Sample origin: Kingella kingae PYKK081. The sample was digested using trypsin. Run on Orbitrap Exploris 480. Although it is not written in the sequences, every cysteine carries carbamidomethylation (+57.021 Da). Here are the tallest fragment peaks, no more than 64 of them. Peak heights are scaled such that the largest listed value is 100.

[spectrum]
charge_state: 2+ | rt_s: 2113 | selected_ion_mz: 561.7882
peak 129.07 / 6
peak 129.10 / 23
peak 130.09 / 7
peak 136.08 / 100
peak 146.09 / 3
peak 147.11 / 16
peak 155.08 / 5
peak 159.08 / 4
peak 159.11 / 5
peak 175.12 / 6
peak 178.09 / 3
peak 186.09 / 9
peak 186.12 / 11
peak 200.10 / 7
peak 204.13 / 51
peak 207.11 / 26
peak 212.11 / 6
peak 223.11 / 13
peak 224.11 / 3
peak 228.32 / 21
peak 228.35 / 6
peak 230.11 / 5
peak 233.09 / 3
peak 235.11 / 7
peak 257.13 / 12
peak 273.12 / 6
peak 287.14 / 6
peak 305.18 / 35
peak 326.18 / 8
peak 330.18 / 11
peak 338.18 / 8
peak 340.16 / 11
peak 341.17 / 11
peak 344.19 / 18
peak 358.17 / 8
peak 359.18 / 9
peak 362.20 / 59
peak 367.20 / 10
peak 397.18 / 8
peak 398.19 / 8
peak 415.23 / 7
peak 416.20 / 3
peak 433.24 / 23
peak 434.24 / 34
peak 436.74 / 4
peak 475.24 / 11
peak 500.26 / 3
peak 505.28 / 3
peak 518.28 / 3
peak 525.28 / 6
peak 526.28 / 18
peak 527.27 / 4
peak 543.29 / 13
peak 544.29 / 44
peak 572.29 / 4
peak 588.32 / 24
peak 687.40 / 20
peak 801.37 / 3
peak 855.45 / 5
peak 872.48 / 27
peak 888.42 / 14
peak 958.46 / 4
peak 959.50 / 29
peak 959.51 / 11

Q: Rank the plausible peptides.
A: {"YSGQVLHYR": "99%"}

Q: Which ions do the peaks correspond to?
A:
* 136.08 = Imm-Y
* 175.12 = y1
* 223.11 = a2
* 233.09 = b2-H2O
* 273.12 = int(SGQ)
* 338.18 = y2
* 344.19 = y5++
* 436.74 = y7++
* 475.24 = y3
* 588.32 = y4
* 687.40 = y5
* 855.45 = y7-NH3
* 872.48 = y7
* 959.51 = y8

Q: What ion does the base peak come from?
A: At m/z 136.08 the ion is Imm-Y, which denotes the immonium ion of tyrosine.

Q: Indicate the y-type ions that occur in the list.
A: y1, y2, y3, y4, y5, y7 and y8.

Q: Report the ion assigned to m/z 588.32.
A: m/z: 588.32 | Ion: y4 | Description: the last 4 residues (LHYR), charge 1+